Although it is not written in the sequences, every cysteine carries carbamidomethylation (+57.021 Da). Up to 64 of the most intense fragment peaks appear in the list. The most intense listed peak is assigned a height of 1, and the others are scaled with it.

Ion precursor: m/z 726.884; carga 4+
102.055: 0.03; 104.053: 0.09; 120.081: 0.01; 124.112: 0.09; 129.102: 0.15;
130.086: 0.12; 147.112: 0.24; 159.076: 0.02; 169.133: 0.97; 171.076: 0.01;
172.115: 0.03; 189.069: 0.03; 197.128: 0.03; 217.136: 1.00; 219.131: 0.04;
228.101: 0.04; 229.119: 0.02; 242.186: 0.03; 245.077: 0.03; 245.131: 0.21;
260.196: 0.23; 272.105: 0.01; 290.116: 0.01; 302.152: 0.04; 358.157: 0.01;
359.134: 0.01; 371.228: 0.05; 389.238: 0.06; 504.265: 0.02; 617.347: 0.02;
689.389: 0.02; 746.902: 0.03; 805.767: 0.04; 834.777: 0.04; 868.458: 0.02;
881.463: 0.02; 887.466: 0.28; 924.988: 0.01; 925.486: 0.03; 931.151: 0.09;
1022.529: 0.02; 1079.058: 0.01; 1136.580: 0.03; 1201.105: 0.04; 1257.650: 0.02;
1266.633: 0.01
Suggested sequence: IMGTSPLQIDRAEDRSIFSAVLDELK
Estimated confidence: near certain, 99%
Modifications: none
Taxon: Homo sapiens
Annotated peaks:
m/z 147.112: y_1+
m/z 260.196: y_2+
m/z 389.238: y_3+
m/z 504.265: y_4+
m/z 617.347: y_5+
m/z 689.389: y_12++
m/z 746.902: y_13++
m/z 924.988: y_16++
m/z 805.767: y_21+++
m/z 834.777: y_22+++
m/z 868.458: y_23+++
m/z 887.466: y_24+++
m/z 931.151: y_25+++
m/z 245.131: b_2+
m/z 302.152: b_3+
m/z 129.102: y_1-H2O+
m/z 130.086: y_1-NH3+
m/z 242.186: y_2-H2O+
m/z 371.228: y_3-H2O+
m/z 217.136: a_2+
m/z 159.076: int(GT)
m/z 189.069: int(MG)
m/z 229.119: int(ID)
m/z 245.077: int(ED)
m/z 272.105: int(MGT-H2O)
m/z 290.116: int(MGT)
m/z 358.157: int(LDE)
m/z 102.055: immonium E
m/z 104.053: immonium M
m/z 120.081: immonium F

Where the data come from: Sampled organism(s): Homo sapiens. Sample details: method: Q Exactive, LC-MS/MS. The peptides come from proteins digested with trypsin. Fragmentation method: HCD.